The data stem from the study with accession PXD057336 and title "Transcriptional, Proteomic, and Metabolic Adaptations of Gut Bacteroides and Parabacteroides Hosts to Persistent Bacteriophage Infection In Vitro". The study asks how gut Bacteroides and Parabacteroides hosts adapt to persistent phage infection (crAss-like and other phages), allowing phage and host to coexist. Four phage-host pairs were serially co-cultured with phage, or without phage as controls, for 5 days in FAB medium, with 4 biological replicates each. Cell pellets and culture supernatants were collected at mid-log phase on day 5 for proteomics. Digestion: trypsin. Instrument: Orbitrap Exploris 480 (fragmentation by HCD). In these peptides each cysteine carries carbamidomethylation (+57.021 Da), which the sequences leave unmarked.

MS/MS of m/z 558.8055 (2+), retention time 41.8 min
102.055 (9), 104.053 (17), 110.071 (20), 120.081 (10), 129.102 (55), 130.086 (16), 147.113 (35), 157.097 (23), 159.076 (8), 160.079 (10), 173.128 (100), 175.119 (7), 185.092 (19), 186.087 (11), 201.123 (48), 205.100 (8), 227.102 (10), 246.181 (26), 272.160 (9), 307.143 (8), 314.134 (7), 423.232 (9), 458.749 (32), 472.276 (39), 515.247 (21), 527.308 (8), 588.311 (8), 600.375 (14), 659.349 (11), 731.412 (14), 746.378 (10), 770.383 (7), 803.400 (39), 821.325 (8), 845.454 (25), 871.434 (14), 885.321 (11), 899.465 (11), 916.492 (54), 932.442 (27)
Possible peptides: {"SLANMKPEVK": 0.99}
PTMs: none
Formula: C48H85N13O15S
Protein match: OmpA family protein (DWX27_06550, A0A3E4I2T6)
Specificity: one end was not made by the enzyme
Stretches of unproven order: S1-L2, P7-E8
What each peak is:
mz,ion
173.128,a2
129.102,y1-H2O
916.492,y8
201.123,b2
472.276,y4
147.113,y1
458.749,y8++
246.181,y2
845.454,y7
104.053,immonium M
130.086,y1-NH3
871.434,b8
600.375,y5
731.412,y6
186.087,int AN
899.465,y8-NH3
227.102,int PE
102.055,immonium E
272.160,b3
423.232,y7++